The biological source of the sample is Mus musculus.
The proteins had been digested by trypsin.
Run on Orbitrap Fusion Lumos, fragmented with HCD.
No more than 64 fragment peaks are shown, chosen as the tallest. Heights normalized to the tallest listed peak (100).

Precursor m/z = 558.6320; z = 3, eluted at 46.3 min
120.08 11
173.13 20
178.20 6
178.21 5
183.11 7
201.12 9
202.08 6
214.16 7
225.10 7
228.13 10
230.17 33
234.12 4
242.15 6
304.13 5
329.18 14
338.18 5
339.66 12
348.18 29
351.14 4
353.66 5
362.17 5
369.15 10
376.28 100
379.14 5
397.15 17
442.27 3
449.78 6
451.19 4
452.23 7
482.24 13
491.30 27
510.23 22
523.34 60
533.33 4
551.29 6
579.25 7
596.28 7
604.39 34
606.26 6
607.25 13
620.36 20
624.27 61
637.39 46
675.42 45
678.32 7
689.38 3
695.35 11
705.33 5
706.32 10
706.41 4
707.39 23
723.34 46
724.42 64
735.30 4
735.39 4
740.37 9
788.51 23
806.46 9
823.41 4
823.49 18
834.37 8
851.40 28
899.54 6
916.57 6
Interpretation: GDSHLNVQVSNFK[TMT6plex]
Assignment confidence: very high
Competing matches: n/a
Mods: a TMT 6/10/11-plex tag on K13 | Calculated monoisotopic mass: 1672.8736 Da | Precursor error: +0.4 ppm | Cleavages seen: 9 of 12 | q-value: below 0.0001 | Protein: Protein LYRIC (Mtdh, Q80WJ7) | Protein positions: 248-260 | Precursor neutral mass: 1672.874 Da
Fragment ions: 376.28: y1 | 523.34: y2 | 637.39: y3 | 724.42: y4 | 823.49: y5 | 397.15: b4 | 510.23: b5 | 624.27: b6 | 723.34: b7 | 362.17: b7^2 | 851.40: b8 | 620.36: y3-NH3 | 706.41: y4-H2O | 707.39: y4-NH3 | 806.46: y5-NH3 | 379.14: b4-H2O | 606.26: b6-H2O | 607.25: b6-NH3 | 304.13: b6-NH3^2 | 705.33: b7-H2O | 706.32: b7-NH3 | 353.66: b7-NH3^2 | 834.37: b8-NH3 | 369.15: a4 | 482.24: a5 | 596.28: a6 | 695.35: a7 | 823.41: a8 | 202.08: int. SN | 225.10: int. SH | 228.13: int. LN | 338.18: int. SHL | 452.23: int. SHLN | 120.08: immonium F | 230.17: tag ion